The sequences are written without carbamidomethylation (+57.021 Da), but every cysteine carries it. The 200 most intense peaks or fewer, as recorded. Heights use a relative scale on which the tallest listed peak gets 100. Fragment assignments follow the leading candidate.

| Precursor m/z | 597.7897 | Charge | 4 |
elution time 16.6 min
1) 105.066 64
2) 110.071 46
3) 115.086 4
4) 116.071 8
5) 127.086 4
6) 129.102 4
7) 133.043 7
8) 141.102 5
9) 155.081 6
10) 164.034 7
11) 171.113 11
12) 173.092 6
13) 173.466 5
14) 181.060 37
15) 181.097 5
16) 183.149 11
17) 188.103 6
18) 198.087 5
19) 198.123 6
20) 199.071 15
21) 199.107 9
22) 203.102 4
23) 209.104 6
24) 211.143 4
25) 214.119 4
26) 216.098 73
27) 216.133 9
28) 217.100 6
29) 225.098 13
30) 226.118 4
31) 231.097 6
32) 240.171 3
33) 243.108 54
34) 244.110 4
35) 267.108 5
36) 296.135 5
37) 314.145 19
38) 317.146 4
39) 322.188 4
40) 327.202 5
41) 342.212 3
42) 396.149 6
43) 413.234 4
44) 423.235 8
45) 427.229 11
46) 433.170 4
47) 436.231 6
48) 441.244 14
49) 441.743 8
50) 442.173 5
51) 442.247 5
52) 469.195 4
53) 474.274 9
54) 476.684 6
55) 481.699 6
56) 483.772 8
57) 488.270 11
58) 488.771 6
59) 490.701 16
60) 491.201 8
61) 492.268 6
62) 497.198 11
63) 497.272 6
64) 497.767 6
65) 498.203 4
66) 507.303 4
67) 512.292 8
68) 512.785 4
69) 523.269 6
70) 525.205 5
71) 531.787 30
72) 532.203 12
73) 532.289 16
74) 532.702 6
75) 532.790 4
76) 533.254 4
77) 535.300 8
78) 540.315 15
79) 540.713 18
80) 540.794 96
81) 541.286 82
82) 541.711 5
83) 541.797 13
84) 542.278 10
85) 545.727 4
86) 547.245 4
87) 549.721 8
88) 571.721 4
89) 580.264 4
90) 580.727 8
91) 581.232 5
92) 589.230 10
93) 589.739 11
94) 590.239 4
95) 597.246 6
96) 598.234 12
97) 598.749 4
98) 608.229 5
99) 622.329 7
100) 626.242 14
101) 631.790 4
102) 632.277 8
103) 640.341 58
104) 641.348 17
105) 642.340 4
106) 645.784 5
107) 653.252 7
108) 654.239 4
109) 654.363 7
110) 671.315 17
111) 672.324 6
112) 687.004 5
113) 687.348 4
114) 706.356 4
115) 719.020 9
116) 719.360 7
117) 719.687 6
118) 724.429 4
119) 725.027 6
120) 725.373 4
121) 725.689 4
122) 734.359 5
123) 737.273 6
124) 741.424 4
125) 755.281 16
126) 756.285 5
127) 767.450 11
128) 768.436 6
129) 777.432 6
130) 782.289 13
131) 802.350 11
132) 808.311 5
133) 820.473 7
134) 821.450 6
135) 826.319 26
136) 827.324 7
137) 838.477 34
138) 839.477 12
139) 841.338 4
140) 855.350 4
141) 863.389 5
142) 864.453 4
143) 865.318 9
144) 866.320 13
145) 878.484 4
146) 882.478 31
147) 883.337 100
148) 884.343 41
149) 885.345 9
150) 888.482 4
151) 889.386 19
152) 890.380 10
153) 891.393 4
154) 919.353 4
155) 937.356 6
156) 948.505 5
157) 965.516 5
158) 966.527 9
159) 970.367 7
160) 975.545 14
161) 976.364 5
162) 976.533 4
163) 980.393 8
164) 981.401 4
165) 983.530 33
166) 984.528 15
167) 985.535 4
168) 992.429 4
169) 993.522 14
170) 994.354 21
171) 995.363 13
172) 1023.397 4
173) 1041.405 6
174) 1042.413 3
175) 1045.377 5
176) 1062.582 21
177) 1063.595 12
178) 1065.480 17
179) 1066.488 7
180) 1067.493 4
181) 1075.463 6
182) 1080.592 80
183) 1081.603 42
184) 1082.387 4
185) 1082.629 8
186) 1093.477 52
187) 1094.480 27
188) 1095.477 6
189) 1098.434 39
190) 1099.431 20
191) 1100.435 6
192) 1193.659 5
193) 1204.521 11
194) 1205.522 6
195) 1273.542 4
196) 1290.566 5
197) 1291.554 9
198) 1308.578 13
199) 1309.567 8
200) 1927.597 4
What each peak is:
243.108 y2
314.145 y3
427.229 y4
214.119 y4²⁺
640.341 y6
882.478 y7
983.530 y8
492.268 y8²⁺
540.794 y9²⁺
1193.659 y10
725.027 y19³⁺
216.098 b2
317.146 b3
841.338 b7
970.367 b8
1041.405 b9
1098.434 b10
549.721 b10²⁺
1308.578 b12
225.098 y2-H2O
296.135 y3-H2O
622.329 y6-H2O
965.516 y8-H2O
531.787 y9-H2O²⁺
198.087 b2-H2O
199.071 b2-NH3
476.684 b8-H2O²⁺
1023.397 b9-H2O
540.713 b10-H2O²⁺
589.739 b11-NH3²⁺
1290.566 b12-H2O
1291.554 b12-NH3
645.784 b12-H2O²⁺
188.103 a2
127.086 int GP-CO
155.081 int GP
171.113 int PT-CO
181.097 int PT-H2O
183.149 int PL-CO
199.107 int PT
203.102 int TE-CO
209.104 int AH
211.143 int PL
226.118 int AGP
231.097 int TE
267.108 int EH
322.188 int LAH
327.202 int VNL
342.212 int K[+114.0429]V
396.149 int EEH
423.235 int PTK[+114.0429]-H2O
436.231 int NLAH
441.244 int PTK[+114.0429]
497.198 int TEEH
540.315 int PTK[+114.0429]V
110.071 imm. H
217.100 b2 13C
244.110 y2 13C
442.247 int PTK[+114.0429] 13C
498.203 int TEEH 13C
532.289 y9-H2O²⁺ 13C
532.790 y9-H2O²⁺ 13C2
590.239 b11-NH3²⁺ 13C
641.348 y6 13C
984.528 y8 13C
985.535 y8 13C2
1042.413 b9 13C
1099.431 b10 13C
1100.435 b10 13C2
Best hit: SQTEEHEEAGPLPTK[+114.0429]VNLAHS [almost certain]
Modifications: a diglycine remnant of ubiquitin on K15; Calculated mass: 2387.1353 Da; Mass error: -2.4 ppm; Matched intensity: 39%; Backbone bonds with an ion: 14 of 20; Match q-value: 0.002; From protein: Transmembrane protein 59 (Tmem59, Q9QY73); Position in protein: 301-321; Observed mass: 2387.130 Da; Peptide ends: one end was not made by the enzyme; Order not shown by the fragments: S1-Q2, E4-E7, V16-N17, H20-S21

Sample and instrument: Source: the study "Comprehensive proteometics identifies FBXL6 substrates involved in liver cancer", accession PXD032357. Species of origin: Mus musculus. Protein digestion was performed with trypsin. Instrument: Orbitrap Fusion; fragmentation: HCD.